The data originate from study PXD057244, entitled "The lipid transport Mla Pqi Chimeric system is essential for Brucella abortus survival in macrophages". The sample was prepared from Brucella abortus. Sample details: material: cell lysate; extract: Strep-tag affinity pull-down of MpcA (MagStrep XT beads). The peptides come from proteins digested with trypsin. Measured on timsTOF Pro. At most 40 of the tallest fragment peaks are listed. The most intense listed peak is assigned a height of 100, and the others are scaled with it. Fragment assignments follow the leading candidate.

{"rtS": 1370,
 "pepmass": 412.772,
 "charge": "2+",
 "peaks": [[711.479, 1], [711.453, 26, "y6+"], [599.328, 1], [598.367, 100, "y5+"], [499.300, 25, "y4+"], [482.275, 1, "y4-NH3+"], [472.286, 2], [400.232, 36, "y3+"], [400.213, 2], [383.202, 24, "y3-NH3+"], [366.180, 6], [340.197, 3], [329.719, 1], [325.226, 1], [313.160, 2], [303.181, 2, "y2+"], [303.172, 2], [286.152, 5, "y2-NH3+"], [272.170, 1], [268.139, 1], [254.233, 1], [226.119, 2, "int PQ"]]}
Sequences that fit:
  IIVVPQR 99%
PTMs: none; Calculated mass: 823.5280 Da; Matched intensity: 90%; Backbone bonds with an ion: 5 of 6; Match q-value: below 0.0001; Precursor neutral mass: 823.529 Da; Stretches of unproven order: Q6-R7